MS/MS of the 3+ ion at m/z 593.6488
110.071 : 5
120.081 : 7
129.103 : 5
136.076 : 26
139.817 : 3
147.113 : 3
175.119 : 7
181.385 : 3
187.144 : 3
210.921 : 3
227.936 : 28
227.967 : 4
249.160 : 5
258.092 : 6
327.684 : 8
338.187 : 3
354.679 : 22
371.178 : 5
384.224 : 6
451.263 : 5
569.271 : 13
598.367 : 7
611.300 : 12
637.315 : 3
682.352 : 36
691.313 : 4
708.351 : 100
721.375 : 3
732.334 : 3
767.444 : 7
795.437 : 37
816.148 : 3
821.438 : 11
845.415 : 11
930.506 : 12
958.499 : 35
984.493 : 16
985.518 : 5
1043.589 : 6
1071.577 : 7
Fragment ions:
175.119 → y1 +R
338.187 → y2 +Y
451.263 → y3 +I
611.300 → y4 +C(+57.02)
708.351 → y5 +P
354.679 → y5 2+
821.438 → y6 +L
984.493 → y7 +Y
569.271 → b5
682.352 → b6 +I
795.437 → b7 +I
958.499 → b8 +Y
1071.577 → b9 +L
721.375 → b12 2+ +PC(+57.02)I
691.313 → y5-NH3
767.444 → a7
930.506 → a8
1043.589 → a9
258.092 → PC(+57.02) internal
371.178 → LPC(+57.02) internal
136.076 → imm(Y)
Call: GPREEIIYLPC(+57.02)IYR 99%
Monoisotopic mass: 1777.9185 Da
Error: +3.4 ppm
Share of listed intensity explained: 77%
Bond coverage: 9 of 13
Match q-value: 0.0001
Stretches of unproven order: G1-E5

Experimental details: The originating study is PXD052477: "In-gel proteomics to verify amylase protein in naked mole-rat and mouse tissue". The study's record names Mus musculus and Heterocephalus glaber. Sample details: extract: in-gel tryptic digest. The peptides come from proteins digested with trypsin. Data were collected with HCD fragmentation on Orbitrap Exploris 480.